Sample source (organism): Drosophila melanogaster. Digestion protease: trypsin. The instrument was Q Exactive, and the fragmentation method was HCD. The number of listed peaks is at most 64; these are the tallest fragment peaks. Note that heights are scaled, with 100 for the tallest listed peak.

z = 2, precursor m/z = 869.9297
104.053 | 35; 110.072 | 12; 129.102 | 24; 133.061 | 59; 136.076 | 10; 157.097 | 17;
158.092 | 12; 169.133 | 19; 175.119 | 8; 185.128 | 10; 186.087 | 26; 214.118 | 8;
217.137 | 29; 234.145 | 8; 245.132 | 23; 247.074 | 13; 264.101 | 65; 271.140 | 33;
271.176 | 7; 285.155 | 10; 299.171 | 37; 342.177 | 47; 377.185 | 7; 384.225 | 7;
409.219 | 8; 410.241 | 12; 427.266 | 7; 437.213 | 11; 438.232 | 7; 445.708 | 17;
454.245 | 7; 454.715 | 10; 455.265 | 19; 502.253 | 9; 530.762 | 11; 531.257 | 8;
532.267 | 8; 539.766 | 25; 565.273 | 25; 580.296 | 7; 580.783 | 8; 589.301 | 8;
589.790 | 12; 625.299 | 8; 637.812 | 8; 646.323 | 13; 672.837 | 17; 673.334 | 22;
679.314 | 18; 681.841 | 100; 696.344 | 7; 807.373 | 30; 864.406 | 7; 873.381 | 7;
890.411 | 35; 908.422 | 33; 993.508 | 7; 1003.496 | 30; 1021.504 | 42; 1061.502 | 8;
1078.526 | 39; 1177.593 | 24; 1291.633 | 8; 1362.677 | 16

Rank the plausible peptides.
LADHQNQTIGVNALMN
Assignment confidence: firm

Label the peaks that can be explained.
133.061 y1 | 264.101 y2 | 377.185 y3 | 185.128 b2 | 437.213 b4 | 565.273 b5 | 679.314 b6 | 807.373 b7 | 908.422 b8 | 454.715 b8 2+ | 1021.504 b9 | 1078.526 b10 | 539.766 b10 2+ | 1177.593 b11 | 589.301 b11 2+ | 1291.633 b12 | 646.323 b12 2+ | 1362.677 b13 | 681.841 b13 2+ | 247.074 y2-NH3 | 890.411 b8-H2O | 445.708 b8-H2O 2+ | 1003.496 b9-H2O | 502.253 b9-H2O 2+ | 1061.502 b10-NH3 | 530.762 b10-H2O 2+ | 531.257 b10-NH3 2+ | 580.296 b11-H2O 2+ | 580.783 b11-NH3 2+ | 637.812 b12-NH3 2+ | 672.837 b13-H2O 2+ | 673.334 b13-NH3 2+ | 409.219 a4 | 993.508 a9 | 129.102 internal GV-CO | 157.097 internal GV | 158.092 internal NA-CO | 186.087 internal NA | 214.118 internal VN | 217.137 internal LM-CO | 245.132 internal LM | 271.140 internal GVN | 285.155 internal VNA | 299.171 internal NAL | 342.177 internal GVNA | 384.225 internal IGVN | 104.053 Imm-M | 110.072 Imm-H

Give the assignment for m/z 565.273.
m/z 565.273 represents b5, namely the first 5 residues (LADHQ), charge 1+.